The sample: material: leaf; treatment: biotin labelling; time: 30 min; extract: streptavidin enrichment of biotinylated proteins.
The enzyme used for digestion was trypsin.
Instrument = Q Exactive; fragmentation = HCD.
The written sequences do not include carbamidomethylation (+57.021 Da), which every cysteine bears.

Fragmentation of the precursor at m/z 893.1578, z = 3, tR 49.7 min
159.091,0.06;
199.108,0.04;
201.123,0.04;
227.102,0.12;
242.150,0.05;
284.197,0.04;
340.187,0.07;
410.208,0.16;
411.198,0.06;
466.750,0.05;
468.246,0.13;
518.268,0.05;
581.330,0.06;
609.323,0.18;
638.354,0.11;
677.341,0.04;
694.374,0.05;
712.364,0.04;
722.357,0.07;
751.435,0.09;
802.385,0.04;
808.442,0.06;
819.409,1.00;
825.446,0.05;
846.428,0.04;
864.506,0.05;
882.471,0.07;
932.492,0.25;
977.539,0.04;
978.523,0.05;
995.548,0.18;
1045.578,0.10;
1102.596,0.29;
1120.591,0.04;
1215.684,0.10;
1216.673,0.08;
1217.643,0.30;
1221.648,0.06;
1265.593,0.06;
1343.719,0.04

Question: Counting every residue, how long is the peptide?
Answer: Number of residues: 26.

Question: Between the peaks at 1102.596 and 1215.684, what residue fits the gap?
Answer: Gap 113.088: leucine or isoleucine (L/I), residue mass 113.084.

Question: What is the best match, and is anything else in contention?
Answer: {"ISTPNAQLGLPELQLGILPGFGGTQR": 0.99}

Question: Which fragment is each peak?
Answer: 819.41 -> y8; 1102.60 -> y11; 932.49 -> y9; 995.55 -> b10; 410.21 -> y8++; 468.25 -> int(PELQ); 227.10 -> int(PE); 638.35 -> int(PELQLG); 1045.58 -> y10; 1215.68 -> y12; 882.47 -> b9; 340.19 -> int(LPE); 722.36 -> y7; 411.20 -> int(PNAQ); 581.33 -> int(PELQL); 1221.65 -> b12; 978.52 -> b10-NH3; 825.45 -> b8; 518.27 -> y5; 242.15 -> int(QL); 466.75 -> y9++; 802.39 -> y8-NH3; 201.12 -> b2; 712.36 -> b7; 199.11 -> int(TP); 977.54 -> b10-H2O; 284.20 -> int(LGL)

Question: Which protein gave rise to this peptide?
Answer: Glyoxysomal fatty acid beta-oxidation multifunctional protein MFP-a (LOC104220198, A0A1U7VWJ8, Nicotiana sylvestris), residues 128 to 153 (other genes whose proteins hold it: 2).

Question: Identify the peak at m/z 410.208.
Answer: Ion y8++ is the peak at m/z 410.208: the last 8 residues (PGFGGTQR), charge 2+.